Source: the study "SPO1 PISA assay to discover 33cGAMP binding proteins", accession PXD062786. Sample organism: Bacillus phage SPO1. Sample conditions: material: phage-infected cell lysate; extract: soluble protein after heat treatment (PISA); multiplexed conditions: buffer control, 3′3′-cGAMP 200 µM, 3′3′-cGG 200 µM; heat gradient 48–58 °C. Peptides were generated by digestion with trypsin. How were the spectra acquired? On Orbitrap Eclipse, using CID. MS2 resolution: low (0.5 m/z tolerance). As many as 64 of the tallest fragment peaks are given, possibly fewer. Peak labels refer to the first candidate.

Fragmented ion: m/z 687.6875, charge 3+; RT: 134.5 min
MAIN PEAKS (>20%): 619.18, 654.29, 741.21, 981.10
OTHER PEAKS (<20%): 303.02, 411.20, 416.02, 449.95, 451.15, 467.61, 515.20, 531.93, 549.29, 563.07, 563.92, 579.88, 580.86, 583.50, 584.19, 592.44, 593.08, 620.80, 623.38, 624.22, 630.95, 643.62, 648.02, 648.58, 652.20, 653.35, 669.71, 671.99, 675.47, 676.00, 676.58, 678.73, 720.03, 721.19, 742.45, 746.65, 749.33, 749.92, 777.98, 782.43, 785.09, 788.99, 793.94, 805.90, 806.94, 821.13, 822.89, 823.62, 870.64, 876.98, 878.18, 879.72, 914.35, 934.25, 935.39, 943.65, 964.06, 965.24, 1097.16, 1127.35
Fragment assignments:
  303.02 y2
  416.02 y3
  563.07 y4
  1127.35 y9
  619.18 b3
  821.13 b5
  934.25 b6
  549.29 b7^2
  879.72 b13^2
  669.71 y11-NH3^2 or y11-H2O^2
  741.21 b11-H2O^2 or b11-NH3^2
  935.39 b6 isotope
Candidate sequences:
- (tmtpro)-SINSDLYSANEFIQR: high, 99%
Modifications: a TMTpro tag on the N-terminus
Elemental formula: C84[13C]7H142N22[15N]2O30
Monoisotopic mass: 2060.0499 Da
Share of listed intensity explained: 30%
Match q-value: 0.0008
Measured neutral mass: 2060.041 Da
Order not fixed by the main ion series: S1-N3, S4-D5, S8-E11, Q14-R15